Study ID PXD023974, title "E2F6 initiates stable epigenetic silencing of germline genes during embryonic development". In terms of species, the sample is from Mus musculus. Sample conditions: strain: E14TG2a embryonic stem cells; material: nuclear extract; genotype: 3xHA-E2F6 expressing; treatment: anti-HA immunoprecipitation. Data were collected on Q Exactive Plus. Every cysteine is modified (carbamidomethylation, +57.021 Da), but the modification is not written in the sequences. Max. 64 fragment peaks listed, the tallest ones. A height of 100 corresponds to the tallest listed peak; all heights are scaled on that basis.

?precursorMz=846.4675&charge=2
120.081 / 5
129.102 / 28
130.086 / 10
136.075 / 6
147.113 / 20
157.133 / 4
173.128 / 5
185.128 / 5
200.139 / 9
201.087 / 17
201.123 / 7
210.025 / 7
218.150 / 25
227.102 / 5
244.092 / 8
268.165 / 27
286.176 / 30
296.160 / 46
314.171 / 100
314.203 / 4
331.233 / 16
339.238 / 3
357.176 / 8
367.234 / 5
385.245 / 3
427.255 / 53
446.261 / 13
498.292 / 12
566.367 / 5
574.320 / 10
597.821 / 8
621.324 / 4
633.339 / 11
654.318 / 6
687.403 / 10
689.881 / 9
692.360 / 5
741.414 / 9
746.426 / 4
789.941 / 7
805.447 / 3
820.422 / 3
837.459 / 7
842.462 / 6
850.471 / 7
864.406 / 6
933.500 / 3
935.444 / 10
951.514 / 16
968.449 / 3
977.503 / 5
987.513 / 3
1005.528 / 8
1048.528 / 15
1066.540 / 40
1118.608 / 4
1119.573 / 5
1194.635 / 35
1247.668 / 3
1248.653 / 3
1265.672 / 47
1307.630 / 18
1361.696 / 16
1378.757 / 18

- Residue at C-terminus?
  It is lysine (K).

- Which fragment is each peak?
  147.11 is y1+ +K, 218.15 is y2+ +A, 331.23 is y3+ +L, 446.26 is y4+ +D, 574.32 is y5+ +Q, 687.40 is y6+ +L, 850.47 is y7+ +Y, 951.51 is y8+ +T, 1066.54 is y9+ +D, 1194.64 is y10+ +K, 597.82 is y10++, 1265.67 is y11+ +A, 633.34 is y11++, 1378.76 is y12+ +L, 689.88 is y12++, 746.43 is y13++ +L, 789.94 is y14++ +S, 201.09 is b2+ +[Acetyl]-AS, 314.17 is b3+ +L, 427.26 is b4+ +L, 498.29 is b5+ +A, 741.41 is b7+ +KD, 842.46 is b8+ +T, 1005.53 is b9+ +Y, 1118.61 is b10+ +L, 1361.70 is b12+ +QD, 129.10 is y1-H2O+, 130.09 is y1-NH3+, 200.14 is y2-H2O+, 201.12 is y2-NH3+, 933.50 is y8-H2O+, 1048.53 is y9-H2O+, 1247.67 is y11-H2O+, 1248.65 is y11-NH3+, 296.16 is b3-H2O+, 987.51 is b9-H2O+, 286.18 is a3+, 837.46 is p-H2O++, 157.13 is internal LA-CO, 185.13 is internal LA, 244.09 is internal QD, 314.20 is internal SLL, 357.18 is internal LQD, 385.25 is internal SLLA, 136.08 is immonium Y

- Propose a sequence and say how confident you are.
  [Acetyl]-ASLLAKDTYLQDLAK [confident]